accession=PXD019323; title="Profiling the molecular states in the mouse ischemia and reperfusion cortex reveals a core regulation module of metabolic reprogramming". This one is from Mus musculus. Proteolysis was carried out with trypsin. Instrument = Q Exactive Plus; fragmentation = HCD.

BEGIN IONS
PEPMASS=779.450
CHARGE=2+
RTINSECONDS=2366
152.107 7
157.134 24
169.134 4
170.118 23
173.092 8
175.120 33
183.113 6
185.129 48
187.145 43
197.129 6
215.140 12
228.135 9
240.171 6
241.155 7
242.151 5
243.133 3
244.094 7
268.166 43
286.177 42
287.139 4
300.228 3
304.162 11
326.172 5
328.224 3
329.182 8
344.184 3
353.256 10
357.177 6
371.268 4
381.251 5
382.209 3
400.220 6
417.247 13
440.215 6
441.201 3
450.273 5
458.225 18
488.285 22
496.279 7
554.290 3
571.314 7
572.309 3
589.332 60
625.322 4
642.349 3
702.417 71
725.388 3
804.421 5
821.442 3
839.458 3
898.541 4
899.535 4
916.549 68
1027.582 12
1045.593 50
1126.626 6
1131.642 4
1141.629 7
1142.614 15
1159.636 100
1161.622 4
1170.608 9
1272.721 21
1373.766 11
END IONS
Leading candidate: LATLNEK[hydroxyisobutyryl]LTALER, 90%
Modifications: hydroxyisobutyrylation on K7
Molecular formula: C68H120N18O23
Cleavages seen: 11 of 12
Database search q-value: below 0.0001
From protein: Protein BRICK1 (Brk1, Q91VR8)
Neutral mass: 1556.885 Da
Residues whose order the peaks leave open: L1-A2
Ions assigned: 157.134 [a2], 173.092 [internal-AT], 175.120 [y1], 185.129 [b2], 187.145 [internal-TL-CO], 197.129 [internal-TL-H2O], 215.140 [internal-TL], 228.135 [internal-LN], 243.133 [internal-LE], 244.094 [internal-NE], 268.166 [b3-H2O], 286.177 [b3], 287.139 [y2-NH3], 300.228 [internal-K[hydroxyisobutyryl]L-CO], 304.162 [y2], 326.172 [internal-EK[hydroxyisobutyryl]-H2O], 328.224 [internal-K[hydroxyisobutyryl]L], 329.182 [internal-TLN], 344.184 [internal-EK[hydroxyisobutyryl]], 357.177 [internal-LNE], 381.251 [b4-H2O], 400.220 [y3-NH3], 417.247 [y3], 440.215 [internal-NEK[hydroxyisobutyryl]-H2O], 458.225 [internal-NEK[hydroxyisobutyryl]], 488.285 [y4], 496.279 [b5-NH3], 571.314 [internal-LNEK[hydroxyisobutyryl]], 572.309 [y5-NH3], 589.332 [y5], 625.322 [b6-NH3], 642.349 [b6], 702.417 [y6], 839.458 [b7-NH3], 898.541 [y7-H2O], 916.549 [y7], 1027.582 [y8-H2O], 1045.593 [y8], 1142.614 [y9-NH3], 1159.636 [y9], 1272.721 [y10], 1373.766 [y11]